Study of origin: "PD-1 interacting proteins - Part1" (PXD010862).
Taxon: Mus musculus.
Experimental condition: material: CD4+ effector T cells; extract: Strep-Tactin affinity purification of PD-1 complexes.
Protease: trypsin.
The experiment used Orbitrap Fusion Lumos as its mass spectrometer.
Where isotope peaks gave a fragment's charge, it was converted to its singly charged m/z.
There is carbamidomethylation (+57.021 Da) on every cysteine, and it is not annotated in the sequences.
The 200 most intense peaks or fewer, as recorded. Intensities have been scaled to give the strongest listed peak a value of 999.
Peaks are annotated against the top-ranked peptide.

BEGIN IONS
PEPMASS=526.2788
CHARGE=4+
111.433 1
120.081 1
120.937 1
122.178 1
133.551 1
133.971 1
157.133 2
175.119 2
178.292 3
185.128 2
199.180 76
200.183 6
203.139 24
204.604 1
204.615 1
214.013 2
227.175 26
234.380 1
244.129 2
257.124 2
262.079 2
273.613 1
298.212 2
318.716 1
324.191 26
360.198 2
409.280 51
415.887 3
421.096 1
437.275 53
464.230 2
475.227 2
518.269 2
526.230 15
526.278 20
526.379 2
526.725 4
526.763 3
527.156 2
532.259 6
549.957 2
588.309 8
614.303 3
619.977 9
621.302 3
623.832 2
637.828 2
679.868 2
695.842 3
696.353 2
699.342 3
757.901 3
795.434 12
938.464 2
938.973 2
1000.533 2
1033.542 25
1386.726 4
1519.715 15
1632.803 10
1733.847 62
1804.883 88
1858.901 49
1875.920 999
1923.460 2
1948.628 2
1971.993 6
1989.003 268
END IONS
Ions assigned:
175.119 y1
1733.847 y14
1804.883 y15
1875.920 y16
938.464 y16^2
1989.003 y17
227.175 b2
298.212 b3
1858.901 y16-NH3
1971.993 y17-NH3
199.180 a2
526.278 prec^4
157.133 int. LA-CO
185.128 int. LA
200.183 a2 13C
938.973 y16^2 13C
Best candidate: LLAALLQTRSWWSGCPSR [0.60]
Observed mass: 2101.086 Da